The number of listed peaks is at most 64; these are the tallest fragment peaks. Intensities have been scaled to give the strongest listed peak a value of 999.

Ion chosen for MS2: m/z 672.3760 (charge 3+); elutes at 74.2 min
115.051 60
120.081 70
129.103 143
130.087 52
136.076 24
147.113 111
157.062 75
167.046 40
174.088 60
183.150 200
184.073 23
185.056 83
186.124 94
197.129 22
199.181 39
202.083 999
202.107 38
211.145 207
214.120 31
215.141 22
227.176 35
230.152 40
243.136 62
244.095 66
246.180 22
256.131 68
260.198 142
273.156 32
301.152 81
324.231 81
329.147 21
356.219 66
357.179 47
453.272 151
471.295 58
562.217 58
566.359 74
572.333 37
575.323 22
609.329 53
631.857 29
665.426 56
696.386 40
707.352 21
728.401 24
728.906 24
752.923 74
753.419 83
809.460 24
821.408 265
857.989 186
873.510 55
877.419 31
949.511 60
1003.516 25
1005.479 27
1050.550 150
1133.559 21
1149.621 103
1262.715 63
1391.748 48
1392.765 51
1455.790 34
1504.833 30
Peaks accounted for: 147.113: y1 +K, 260.198: y2 +I, 609.329: y5 +FSD, 821.408: y7 +PD, 949.511: y8 +K, 1050.550: y9 +T, 1149.621: y10 +V, 1262.715: y11 +L, 631.857: y11++, 1391.748: y12 +E, 696.386: y12++, 1504.833: y13 +I, 752.923: y13++, 809.460: y14++ +L, 857.989: y15++ +P, 202.083: b2 +SN, 301.152: b3 +V, 753.419: b7, 129.103: y1-H2O, 130.087: y1-NH3, 184.073: b2-H2O, 185.056: b2-NH3, 174.088: a2, 273.156: a3, 183.150: internal PL-CO, 186.124: internal NV-CO, 197.129: internal VP, 199.181: internal LI-CO, 211.145: internal PL, 214.120: internal NV, 215.141: internal IE-CO, 227.176: internal LI, 230.152: internal TK, 243.136: internal IE, 324.231: internal PLI, 356.219: internal LIE, 453.272: internal PLIE, 562.217: internal PDFSD, 566.359: internal PLIEL, 665.426: internal PLIELV, 120.081: F immonium
Interpretation: SNVPLIELVTKPDFSDIK
ID confidence: near certain, 99%
Molecular formula: C92H151N21O29; Precursor error: +3.7 ppm; Matched intensity: 83%; Bond coverage: 13 of 17; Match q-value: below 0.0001; Protein: Glutamyl-tRNA(Gln) amidotransferase subunit B, mitochondrial (PET112, P33893); Taxon: Saccharomyces cerevisiae

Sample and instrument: The biological material was derived from Saccharomyces cerevisiae. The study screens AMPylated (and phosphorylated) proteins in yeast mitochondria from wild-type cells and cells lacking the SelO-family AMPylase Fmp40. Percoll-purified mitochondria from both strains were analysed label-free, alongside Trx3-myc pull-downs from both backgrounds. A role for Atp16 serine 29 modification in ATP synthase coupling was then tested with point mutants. Experimental condition: material: mitochondria; genotype: wild type; method: Orbitrap Exploris 480, DDA positive mode. Enzyme used for proteolysis: trypsin. Fragmentation | HCD.